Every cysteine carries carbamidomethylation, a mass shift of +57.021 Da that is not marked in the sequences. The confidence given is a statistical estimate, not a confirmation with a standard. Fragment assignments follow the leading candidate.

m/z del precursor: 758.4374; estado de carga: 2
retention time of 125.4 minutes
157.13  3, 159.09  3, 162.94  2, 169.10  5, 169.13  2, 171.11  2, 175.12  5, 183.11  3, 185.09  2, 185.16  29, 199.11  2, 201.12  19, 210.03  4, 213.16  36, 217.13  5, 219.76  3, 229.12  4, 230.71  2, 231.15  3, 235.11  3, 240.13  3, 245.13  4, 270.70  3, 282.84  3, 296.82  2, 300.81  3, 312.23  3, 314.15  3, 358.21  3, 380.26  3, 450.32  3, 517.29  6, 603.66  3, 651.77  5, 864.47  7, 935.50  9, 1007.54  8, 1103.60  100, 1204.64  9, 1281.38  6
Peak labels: 175.12 y1; 517.29 y4; 864.47 y7; 935.50 y8; 1103.60 y10; 1204.64 y11; 213.16 b2; 312.23 b3; 185.16 a2; 169.10 PA internal; 171.11 TP-CO internal; 183.11 VT-H2O internal; 199.11 TP internal; 201.12 VT internal; 235.11 SF internal; 240.13 PAA internal; 159.09 imm W
Putative peptide: VLVTPAASFIWVGR, probability 99%
Calculated monoisotopic mass: 1514.8609 Da
Error: -0.5 ppm
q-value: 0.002

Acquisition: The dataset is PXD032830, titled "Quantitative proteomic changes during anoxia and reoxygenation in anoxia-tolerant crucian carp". The sample: organism: Carassius carassius. Proteins were digested with trypsin. Spectra were acquired on Q Exactive.